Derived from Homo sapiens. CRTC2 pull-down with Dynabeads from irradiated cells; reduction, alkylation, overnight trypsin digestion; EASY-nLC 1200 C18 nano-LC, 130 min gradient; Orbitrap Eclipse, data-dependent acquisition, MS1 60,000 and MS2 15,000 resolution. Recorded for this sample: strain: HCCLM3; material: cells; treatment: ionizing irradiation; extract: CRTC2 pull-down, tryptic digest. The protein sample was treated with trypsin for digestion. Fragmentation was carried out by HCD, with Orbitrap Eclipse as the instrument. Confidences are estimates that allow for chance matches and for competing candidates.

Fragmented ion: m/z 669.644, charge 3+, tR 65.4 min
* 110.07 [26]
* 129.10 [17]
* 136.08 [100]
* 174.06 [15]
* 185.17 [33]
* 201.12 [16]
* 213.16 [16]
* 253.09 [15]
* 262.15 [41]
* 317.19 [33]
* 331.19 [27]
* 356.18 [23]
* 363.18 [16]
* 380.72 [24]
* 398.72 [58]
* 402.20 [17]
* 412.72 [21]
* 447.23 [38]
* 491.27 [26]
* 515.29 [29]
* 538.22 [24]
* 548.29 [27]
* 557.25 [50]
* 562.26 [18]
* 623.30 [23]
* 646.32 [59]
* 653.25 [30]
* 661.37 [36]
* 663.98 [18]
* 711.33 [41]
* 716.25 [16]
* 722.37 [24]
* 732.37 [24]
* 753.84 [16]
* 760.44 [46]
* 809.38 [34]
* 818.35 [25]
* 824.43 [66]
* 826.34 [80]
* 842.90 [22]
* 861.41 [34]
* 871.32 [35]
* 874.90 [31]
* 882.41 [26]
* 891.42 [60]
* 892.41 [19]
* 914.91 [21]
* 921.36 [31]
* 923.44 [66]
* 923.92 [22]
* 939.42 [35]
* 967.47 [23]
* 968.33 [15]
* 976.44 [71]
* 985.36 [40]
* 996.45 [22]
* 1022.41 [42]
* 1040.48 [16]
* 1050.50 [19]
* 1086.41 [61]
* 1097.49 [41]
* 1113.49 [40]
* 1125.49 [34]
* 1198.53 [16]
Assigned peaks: imm Y at 136.08, y5 at 826.34, b6 at 646.32, y8 at 1097.49, y6 at 939.42, b7 at 809.38, b5 at 515.29, b9 at 967.47, b8-H2O at 892.41, b10-H2O at 1050.50, precursor-NH3(3+) at 663.98, y1-H2O at 129.10, b4 at 402.20, y9 at 1198.53, y7 at 1040.48
ID: KGTDIMYTGTLDC(cys)WRK
Match probability: 0.75
Could also be: anything else (0.25)